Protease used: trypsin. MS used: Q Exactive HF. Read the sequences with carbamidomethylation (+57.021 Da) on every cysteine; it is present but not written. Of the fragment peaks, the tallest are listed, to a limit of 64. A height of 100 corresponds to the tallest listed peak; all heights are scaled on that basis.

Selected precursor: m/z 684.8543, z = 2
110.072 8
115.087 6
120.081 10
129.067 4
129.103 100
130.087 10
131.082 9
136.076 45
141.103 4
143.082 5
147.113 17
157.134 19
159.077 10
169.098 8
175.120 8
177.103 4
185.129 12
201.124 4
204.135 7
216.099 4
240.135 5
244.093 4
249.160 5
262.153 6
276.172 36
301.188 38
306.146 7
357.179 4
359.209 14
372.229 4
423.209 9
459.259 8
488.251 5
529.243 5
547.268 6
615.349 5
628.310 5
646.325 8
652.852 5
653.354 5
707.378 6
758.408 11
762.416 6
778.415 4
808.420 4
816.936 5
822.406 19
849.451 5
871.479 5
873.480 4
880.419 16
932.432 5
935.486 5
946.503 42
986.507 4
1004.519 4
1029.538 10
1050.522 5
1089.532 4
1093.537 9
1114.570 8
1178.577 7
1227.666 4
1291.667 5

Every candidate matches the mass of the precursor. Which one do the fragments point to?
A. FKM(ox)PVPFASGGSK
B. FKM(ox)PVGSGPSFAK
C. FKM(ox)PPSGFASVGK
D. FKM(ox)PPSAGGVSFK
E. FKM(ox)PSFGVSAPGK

The answer is E, FKM(ox)PSFGVSAPGK. Looking at matched b and y ions, we get 7 for A, 7 for B, 8 for C, 7 for D and 13 for E.

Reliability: almost certain
Peaks accounted for:
120.081: imm(F)
129.103: y1-H2O+
130.087: y1-NH3+
147.113: y1+
204.135: y2+
276.172: b2+
301.188: y3+
359.209: b3-CH4SO+
372.229: y4+
423.209: b3+
459.259: y5+
488.251: internal PSFGV
547.268: y11++
615.349: y7+
652.852: precursor-CH4SO++
653.354: precursor-CH4SO++ isotope
762.416: y8+
849.451: y9+
946.503: y10+
1004.519: b10-CH4SO+
1029.538: y11-CH4SO+
1050.522: b10-H2O+
1093.537: y11+